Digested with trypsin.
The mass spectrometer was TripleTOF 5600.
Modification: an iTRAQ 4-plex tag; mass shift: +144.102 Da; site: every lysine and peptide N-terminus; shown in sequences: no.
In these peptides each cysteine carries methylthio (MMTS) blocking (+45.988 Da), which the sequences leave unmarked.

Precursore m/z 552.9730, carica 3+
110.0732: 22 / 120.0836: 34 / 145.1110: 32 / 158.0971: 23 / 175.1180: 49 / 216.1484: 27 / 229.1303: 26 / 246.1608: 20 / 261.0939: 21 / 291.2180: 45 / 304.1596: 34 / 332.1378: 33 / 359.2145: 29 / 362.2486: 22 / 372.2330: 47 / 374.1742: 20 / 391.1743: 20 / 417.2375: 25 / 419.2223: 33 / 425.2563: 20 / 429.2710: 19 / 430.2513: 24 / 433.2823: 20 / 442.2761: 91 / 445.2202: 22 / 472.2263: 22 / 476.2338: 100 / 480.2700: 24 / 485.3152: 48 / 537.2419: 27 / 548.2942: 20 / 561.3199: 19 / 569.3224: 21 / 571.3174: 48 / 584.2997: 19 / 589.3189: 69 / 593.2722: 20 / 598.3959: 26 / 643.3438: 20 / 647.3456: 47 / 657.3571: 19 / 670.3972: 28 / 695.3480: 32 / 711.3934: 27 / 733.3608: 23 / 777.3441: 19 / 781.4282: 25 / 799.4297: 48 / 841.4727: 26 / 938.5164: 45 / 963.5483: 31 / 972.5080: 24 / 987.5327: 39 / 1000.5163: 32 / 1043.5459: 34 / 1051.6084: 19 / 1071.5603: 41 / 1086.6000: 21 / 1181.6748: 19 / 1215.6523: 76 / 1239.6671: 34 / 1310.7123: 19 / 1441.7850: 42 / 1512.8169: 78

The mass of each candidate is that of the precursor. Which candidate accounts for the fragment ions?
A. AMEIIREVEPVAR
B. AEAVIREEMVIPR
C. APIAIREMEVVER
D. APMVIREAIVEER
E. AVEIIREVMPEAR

A, peptide AMEIIREVEPVAR. Matched b and y ions stand at 13 for A, 3 for B, 4 for C, 4 for D and 4 for E.

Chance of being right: 0.99
Fragment assignments: cleaved tag (145.11), y1 (175.12), b1 (216.15), y2-NH3 (229.13), y2 (246.16), int. MEI (374.17), y4-NH3 (425.26), y4 (442.28), b3 (476.23), a4 (561.32), y5 (571.32), b4 (589.32), y6 (670.40), y7-H2O (781.43), y7 (799.43), b6-NH3 (841.47), y8-NH3 (938.52), b7 (987.53), y9-NH3 (1051.61), b8 (1086.60), b9 (1215.65), y12 (1441.79)